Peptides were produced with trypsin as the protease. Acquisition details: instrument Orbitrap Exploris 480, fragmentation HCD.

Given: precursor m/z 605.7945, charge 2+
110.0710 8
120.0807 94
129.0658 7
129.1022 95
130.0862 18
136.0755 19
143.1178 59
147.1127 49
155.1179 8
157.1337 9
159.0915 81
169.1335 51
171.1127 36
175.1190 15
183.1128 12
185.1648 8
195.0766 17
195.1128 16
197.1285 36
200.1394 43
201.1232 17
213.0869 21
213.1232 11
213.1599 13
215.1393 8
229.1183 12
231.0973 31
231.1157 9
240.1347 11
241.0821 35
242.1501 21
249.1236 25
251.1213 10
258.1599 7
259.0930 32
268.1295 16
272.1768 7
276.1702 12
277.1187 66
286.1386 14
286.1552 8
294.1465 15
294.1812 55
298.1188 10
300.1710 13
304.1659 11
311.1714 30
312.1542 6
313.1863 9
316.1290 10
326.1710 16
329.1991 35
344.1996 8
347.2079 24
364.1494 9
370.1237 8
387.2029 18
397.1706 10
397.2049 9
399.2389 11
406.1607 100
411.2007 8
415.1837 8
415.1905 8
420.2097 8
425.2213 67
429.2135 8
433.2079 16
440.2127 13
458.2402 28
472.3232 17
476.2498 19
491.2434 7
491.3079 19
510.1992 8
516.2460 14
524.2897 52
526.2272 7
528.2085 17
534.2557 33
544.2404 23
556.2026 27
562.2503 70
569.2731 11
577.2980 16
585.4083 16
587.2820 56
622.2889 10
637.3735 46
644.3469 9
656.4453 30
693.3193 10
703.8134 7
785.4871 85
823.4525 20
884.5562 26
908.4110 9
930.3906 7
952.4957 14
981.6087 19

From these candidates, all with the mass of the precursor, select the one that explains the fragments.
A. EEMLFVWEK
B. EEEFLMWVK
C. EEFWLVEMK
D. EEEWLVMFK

The answer is D. b and y ions that find a matching peak: 3 for A, 4 for B, 4 for C and 8 for D.

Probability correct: 0.99
Peak annotations:
120.0807: immonium F
129.1022: y1-H2O
130.0862: y1-NH3
147.1127: y1
159.0915: immonium W
231.0973: a2
241.0821: b2-H2O
259.0930: b2
276.1702: y2-H2O
294.1812: y2
344.1996: internal LVM
370.1237: b3-H2O
399.2389: internal WLV
411.2007: internal EWL-H2O
425.2213: y3
429.2135: internal EWL
524.2897: y4
556.2026: b4-H2O
637.3735: y5
823.4525: y6
952.4957: y7